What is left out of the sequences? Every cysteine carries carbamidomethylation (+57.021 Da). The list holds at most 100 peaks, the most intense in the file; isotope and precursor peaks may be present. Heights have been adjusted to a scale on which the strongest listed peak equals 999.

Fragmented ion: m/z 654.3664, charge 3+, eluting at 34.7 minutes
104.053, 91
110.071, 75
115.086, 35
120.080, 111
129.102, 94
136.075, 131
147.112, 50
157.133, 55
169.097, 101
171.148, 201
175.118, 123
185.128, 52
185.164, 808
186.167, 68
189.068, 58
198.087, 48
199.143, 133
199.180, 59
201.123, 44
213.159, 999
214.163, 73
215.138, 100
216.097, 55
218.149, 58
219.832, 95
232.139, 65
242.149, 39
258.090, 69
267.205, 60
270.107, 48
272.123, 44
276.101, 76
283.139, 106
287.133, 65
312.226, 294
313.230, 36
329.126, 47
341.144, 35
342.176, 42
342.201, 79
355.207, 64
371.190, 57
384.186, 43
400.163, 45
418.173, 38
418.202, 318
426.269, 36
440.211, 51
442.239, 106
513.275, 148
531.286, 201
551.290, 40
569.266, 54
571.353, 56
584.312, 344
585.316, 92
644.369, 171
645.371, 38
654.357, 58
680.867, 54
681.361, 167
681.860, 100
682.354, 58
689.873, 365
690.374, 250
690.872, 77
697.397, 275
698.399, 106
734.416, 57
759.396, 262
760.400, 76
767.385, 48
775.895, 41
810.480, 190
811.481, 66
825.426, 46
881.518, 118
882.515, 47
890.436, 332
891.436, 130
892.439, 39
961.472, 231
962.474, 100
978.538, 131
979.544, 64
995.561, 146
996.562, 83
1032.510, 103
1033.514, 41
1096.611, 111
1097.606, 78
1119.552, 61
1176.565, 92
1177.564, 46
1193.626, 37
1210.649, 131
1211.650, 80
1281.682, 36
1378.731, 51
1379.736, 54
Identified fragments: 110.07 [H immonium], 129.10 [y1-H2O], 147.11 [y1], 157.13 [internal-AL-CO], 169.10 [internal-PA], 171.15 [internal-VV-CO], 185.13 [internal-AL], 185.16 [a2], 186.17 [a2 isotope], 198.09 [internal-NT-H2O], 199.14 [internal-VV], 201.12 [y2-NH3], 213.16 [b2], 214.16 [b2 isotope], 216.10 [internal-NT], 218.15 [y2], 270.11 [internal-GN[Deamidated]P], 272.12 [internal-VGN[Deamidated]], 283.14 [internal-PAN], 287.13 [internal-ANT], 312.23 [b3], 313.23 [b3 isotope], 341.14 [internal-GN[Deamidated]PA], 355.21 [y3], 371.19 [internal-VVGN[Deamidated]], 384.19 [internal-PANT], 442.24 [y4], 513.28 [y5], 569.27 [internal-PANTNA], 584.31 [y6], 585.32 [y6 isotope], 680.87 [y14-H2O^2+], 681.36 [y14-NH3^2+], 681.86 [y14-NH3^2+ isotope], 689.87 [y14^2+], 690.37 [y14^2+ isotope], 690.87 [y14^2+ 2nd isotope], 697.40 [y7], 698.40 [y7 isotope], 767.39 [y16-NH3^2+], 775.90 [y16^2+], 810.48 [y8], 811.48 [y8 isotope], 825.43 [y17^2+], 881.52 [y9], 882.52 [y9 isotope], 978.54 [y10-NH3], 979.54 [y10-NH3 isotope], 995.56 [y10], 996.56 [y10 isotope], 1096.61 [y11], 1097.61 [y11 isotope], 1193.63 [y12-NH3], 1210.65 [y12], 1211.65 [y12 isotope], 1281.68 [y13], 1378.73 [y14], 1379.74 [y14 isotope]
Peptide: VLVVGN[Deamidated]PANTNALIAASHAK - very likely, 95%
Modified residues: deamidation on N6
Formula: C86H145N25O27
Calculated monoisotopic mass: 1960.0742 Da
Precursor error: +1.6 ppm
Matched intensity: 65%
Cleavages seen: 17 of 19
Precursor neutral mass: 1960.077 Da
Order taken from the database: V1-L2, G5-N6

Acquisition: The protease here was trypsin.